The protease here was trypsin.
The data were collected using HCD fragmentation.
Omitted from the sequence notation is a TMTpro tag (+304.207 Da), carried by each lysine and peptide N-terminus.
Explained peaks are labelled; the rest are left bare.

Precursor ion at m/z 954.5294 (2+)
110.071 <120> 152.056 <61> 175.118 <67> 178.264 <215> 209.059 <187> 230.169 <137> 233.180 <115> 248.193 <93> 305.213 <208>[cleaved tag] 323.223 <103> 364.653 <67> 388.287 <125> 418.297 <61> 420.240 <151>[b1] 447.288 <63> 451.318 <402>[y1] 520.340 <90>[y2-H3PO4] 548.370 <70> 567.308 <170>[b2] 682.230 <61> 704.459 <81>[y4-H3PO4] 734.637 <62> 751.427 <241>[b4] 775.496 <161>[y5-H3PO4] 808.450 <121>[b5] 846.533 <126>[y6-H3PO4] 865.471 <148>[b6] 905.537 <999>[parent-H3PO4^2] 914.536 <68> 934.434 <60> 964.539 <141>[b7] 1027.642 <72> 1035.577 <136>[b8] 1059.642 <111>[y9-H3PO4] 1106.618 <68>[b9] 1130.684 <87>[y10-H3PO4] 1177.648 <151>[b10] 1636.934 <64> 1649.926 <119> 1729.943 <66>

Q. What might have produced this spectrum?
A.
1. DFLAGGVAAAIS[Phospho]K (0.99)

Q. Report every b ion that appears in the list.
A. b1, b2, b4, b5, b6, b7, b8, b9 and b10.

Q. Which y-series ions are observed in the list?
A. y1.

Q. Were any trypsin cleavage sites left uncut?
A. Zero.

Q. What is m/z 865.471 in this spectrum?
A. Peak at m/z 865.471, assigned b6: the first 6 residues (DFLAGG), charge 1+.